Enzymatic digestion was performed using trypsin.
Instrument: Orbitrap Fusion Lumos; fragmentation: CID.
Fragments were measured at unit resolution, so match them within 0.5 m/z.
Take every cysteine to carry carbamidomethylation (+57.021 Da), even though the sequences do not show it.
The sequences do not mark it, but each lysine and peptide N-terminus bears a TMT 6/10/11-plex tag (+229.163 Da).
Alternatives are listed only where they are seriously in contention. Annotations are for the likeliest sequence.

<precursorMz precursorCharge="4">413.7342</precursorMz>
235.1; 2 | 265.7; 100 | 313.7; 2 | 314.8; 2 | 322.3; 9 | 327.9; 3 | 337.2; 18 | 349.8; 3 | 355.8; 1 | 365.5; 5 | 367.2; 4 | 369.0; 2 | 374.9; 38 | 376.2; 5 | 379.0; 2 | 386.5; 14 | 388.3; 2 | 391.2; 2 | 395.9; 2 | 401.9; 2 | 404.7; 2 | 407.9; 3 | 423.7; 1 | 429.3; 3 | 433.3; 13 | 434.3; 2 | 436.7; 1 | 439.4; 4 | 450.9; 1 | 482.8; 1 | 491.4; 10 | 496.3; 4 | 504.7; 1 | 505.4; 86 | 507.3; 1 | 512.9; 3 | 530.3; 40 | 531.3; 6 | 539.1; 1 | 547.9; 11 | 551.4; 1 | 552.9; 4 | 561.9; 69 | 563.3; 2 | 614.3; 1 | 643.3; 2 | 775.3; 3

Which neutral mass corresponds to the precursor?
The expression (m/z − 1.00728) × 4 evaluates to 1650.908 Da.

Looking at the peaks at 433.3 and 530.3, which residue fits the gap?
The gap equals 97.0 and corresponds to proline (P), which has a residue mass of 97.1.

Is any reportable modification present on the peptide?
The answer is no.

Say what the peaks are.
265.7 → y3^2+
505.4 → b6^2+
561.9 → b7^2+
530.3 → y3
374.9 → b7^3+
337.2 → b6^3+
433.3 → y2
322.3 → y4^2+
531.3 → y3 isotope
439.4 → y6^2+
552.9 → b7-18^2+
496.3 → b6-18^2+
367.2 → b1
512.9 → y7^2+
775.3 → b4
563.3 → y8^2+
434.3 → y2 isotope

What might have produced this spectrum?
HCTFPHLPGK
Probability correct: 99%

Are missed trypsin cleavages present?
No missed cleavages.

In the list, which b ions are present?
b1, b4, b6 and b7.

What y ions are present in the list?
y2, y3, y4, y6, y7 and y8.